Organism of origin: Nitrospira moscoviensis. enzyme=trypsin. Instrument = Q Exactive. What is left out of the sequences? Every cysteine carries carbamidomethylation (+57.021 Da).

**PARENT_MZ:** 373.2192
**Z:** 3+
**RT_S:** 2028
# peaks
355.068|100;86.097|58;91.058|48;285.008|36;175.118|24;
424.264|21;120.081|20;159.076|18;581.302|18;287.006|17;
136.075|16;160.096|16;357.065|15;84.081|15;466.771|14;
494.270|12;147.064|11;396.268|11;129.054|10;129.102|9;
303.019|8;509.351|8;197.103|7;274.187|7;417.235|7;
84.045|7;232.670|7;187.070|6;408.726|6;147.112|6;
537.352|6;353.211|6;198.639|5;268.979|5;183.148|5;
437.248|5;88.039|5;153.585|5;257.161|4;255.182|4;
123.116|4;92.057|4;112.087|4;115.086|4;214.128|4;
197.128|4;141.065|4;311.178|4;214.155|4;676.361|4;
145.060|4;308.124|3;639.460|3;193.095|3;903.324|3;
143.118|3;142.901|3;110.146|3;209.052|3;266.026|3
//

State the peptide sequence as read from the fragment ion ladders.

Neutral mass 1116.636 Da (precursor m/z 373.2192, 3+).

The y series goes from the C-terminus, and its starting value is water plus a proton (19.018):
y1 175.118: +156.100 = R
y2 274.187: +99.069 = V
y3 437.248: +163.061 = Y
y4 494.270: +57.022 = G
y5 581.302: +87.032 = S
Delta mass, final y ion to intact peptide (MH+): 536.34 = a stretch of undetermined residues

b ladder, read from the N-terminal end, beginning with a proton (1.007):
b2 214.128: +213.121 = possibly G + R, or N + V (order not shown)
b3 311.178: +97.050 = P
b4 424.264: +113.086 = L/I
b5 537.352: +113.088 = L/I

Combined: <gap 213.121>PLLSGYVR. These steps give only the mass of each gap. Each L may be isoleucine.

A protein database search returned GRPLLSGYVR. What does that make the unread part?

213.121 = GR (calculated 213.123)
The peptide's calculated mass is 1116.640 Da.

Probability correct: 99%
Fragment ions:
86.10 imm L/I
112.09 imm R-NH3
136.08 imm Y
175.12 y1
197.10 b2-NH3
214.13 b2
257.16 y2-NH3
274.19 y2
308.12 internal SGY
311.18 b3
396.27 a4
424.26 b4
437.25 y3
494.27 y4
509.35 a5
537.35 b5
581.30 y5